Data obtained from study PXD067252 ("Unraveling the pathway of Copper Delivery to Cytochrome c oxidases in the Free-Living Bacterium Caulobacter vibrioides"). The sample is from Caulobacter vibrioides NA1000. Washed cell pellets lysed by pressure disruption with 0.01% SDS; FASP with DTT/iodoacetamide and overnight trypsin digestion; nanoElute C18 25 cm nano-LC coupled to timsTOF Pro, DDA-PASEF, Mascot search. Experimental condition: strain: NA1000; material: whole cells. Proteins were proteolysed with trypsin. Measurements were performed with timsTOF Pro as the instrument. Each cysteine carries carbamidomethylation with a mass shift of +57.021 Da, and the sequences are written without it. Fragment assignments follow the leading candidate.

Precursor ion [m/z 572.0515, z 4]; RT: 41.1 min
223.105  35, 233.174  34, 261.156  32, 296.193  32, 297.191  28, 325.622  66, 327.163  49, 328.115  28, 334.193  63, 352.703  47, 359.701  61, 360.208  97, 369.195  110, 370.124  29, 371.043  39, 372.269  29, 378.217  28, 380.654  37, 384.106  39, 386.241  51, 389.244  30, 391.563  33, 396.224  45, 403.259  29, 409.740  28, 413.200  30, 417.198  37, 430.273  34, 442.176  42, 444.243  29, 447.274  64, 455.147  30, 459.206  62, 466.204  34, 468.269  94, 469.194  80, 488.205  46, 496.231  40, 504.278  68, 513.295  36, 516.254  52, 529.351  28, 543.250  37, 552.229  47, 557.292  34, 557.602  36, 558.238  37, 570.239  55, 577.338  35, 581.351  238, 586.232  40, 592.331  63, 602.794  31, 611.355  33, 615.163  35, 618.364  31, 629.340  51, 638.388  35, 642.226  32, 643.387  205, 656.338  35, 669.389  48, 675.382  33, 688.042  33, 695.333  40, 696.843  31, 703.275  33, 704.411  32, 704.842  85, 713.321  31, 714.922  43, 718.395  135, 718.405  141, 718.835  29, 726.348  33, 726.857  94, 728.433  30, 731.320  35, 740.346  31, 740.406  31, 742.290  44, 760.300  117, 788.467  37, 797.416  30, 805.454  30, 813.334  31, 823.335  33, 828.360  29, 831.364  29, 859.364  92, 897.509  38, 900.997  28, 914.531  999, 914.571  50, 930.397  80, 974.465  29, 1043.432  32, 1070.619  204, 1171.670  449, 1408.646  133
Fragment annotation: 369.195: y3 +HGR; 468.269: y4 +V; 581.351: y5 +I; 718.405: y6 +H; 914.531: y8 +PV; 1070.619: y10 +GV; 1171.670: y11 +T; 703.275: b6; 760.300: b7 +G; 859.364: b8 +V; 930.397: b9 +A; 897.509: y8-17; 577.338: y11-18^2+; 669.389: y13-18^2+; 469.194: b4-18; 570.239: b5-18; 742.290: b7-18; 447.274: internal PVHI; 459.206: internal DEIT
Hits:
1) EDEITDGVAALTGVPVHIVHGR (firm, 99%)
Chemical formula: C99H161N29O33
Monoisotopic mass: 2284.1812 Da
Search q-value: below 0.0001
Species: Caulobacter vibrioides
Order not fixed by the main ion series: E1-D6, A10-L11, G13-V14, P15-V16, H20-R22